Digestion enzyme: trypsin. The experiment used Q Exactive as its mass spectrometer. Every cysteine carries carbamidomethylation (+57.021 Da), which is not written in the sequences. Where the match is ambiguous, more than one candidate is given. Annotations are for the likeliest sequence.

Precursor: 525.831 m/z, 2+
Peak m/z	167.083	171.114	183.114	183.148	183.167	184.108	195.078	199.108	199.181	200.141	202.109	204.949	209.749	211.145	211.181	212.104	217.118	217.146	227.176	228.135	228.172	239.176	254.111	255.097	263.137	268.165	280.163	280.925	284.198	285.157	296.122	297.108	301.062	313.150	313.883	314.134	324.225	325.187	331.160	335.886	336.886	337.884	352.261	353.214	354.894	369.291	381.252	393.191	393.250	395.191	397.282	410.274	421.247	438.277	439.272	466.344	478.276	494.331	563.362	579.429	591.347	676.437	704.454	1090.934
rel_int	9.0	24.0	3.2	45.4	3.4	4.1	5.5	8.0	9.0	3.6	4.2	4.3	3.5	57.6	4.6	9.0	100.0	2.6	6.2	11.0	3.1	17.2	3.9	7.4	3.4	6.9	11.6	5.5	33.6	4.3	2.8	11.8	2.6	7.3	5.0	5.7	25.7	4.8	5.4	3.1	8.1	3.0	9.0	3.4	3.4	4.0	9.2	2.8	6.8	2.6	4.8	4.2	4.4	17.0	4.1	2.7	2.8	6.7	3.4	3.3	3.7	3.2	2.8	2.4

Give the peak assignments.
217.118: y2
331.160: y3
171.114: b2
284.198: b3
397.282: b4
494.331: b5
199.108: y2-H2O
313.150: y3-H2O
314.134: y3-NH3
324.225: internal LLP
325.187: internal LNP
381.252: internal GLLP

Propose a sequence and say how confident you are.
IGLLPLLNPT
Assignment confidence: 0.99

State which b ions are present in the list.
b2, b3, b4 and b5.

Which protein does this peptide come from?
Pregnancy-specific beta-1-glycoprotein 2 (PSG2, P11465), residues 326 to 335.